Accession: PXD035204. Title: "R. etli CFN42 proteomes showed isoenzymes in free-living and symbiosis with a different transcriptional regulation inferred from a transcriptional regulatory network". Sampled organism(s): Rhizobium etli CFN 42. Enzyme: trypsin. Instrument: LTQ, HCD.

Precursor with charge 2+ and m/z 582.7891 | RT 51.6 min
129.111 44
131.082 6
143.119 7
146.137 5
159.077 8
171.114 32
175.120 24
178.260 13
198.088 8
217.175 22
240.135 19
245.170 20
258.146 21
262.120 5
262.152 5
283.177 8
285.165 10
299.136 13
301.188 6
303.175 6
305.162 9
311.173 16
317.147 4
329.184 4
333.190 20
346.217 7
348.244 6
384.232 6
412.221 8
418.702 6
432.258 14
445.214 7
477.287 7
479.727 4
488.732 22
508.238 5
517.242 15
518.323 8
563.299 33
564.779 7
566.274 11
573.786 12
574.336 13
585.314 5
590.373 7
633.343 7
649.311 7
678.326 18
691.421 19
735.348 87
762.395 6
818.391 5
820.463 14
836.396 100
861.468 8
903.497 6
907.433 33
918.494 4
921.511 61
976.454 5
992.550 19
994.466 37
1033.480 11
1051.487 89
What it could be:
* IGSATGDMVASR 99%
Chemical formula: C46H81N15O18S; Monoisotopic mass: 1163.5605 Da; Backbone bonds with an ion: 11 of 11; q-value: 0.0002; Protein: Glucokinase (glk, Q2KDT9); Protein positions: 130-141; Protein's organism: Rhizobium etli; Residues the ladder does not order: none
Fragment assignments: 131.082 -> int SA-CO | 143.119 -> a2 | 159.077 -> int SA | 171.114 -> b2 | 175.120 -> y1 | 240.135 -> b3-H2O | 258.146 -> b3 | 262.152 -> y2 | 301.188 -> a4 | 311.173 -> b4-H2O | 317.147 -> int GSAT | 329.184 -> b4 | 333.190 -> y3 | 412.221 -> b5-H2O | 418.702 -> y8 2+ | 432.258 -> y4 | 445.214 -> y9-H2O 2+ | 488.732 -> y10-H2O 2+ | 517.242 -> y11-H2O 2+ | 563.299 -> y5 | 573.786 -> p-H2O 2+ | 678.326 -> y6 | 735.348 -> y7 | 818.391 -> y8-H2O | 836.396 -> y8 | 907.433 -> y9 | 976.454 -> y10-H2O | 994.466 -> y10 | 1033.480 -> y11-H2O | 1051.487 -> y11